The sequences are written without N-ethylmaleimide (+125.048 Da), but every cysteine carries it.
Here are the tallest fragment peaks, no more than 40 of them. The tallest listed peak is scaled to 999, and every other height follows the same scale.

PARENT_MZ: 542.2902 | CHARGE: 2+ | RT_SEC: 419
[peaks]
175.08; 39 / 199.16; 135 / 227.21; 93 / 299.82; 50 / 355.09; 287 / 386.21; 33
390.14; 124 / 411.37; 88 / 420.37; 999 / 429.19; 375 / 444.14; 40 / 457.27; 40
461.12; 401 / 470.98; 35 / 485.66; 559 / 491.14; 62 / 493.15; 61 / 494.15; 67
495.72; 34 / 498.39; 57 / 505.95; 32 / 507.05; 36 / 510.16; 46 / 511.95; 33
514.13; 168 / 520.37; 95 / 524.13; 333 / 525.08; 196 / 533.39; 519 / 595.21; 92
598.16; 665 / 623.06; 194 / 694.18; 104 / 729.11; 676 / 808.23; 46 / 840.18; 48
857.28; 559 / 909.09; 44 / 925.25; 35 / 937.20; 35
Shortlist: {"ILQMHANTR": "confident, 99%"}
PTMs: none
Elemental formula: C45H78N16O13S
Calculated mass: 1082.5655 Da
Error: +0.3 ppm
Share of listed intensity explained: 66%
Bonds covered: 8 of 8
Observed mass: 1082.566 Da
Order not fixed by the main ion series: none
Peak assignments: 175.08 y1 | 199.16 a2 | 227.21 b2 | 299.82 y5++ | 355.09 b3 | 390.14 y3 | 429.19 y7++ | 444.14 y4-NH3 | 461.12 y4 | 485.66 y8++ | 533.39 parent-H2O++ | 595.21 a5 | 598.16 y5 | 623.06 b5 | 694.18 b6 | 729.11 y6 | 808.23 b7 | 840.18 y7-NH3 | 857.28 y7

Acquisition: Proteins were digested with trypsin. Spectra from Orbitrap Fusion Lumos, fragmentation method CID. Fragment tolerance: 0.5 m/z.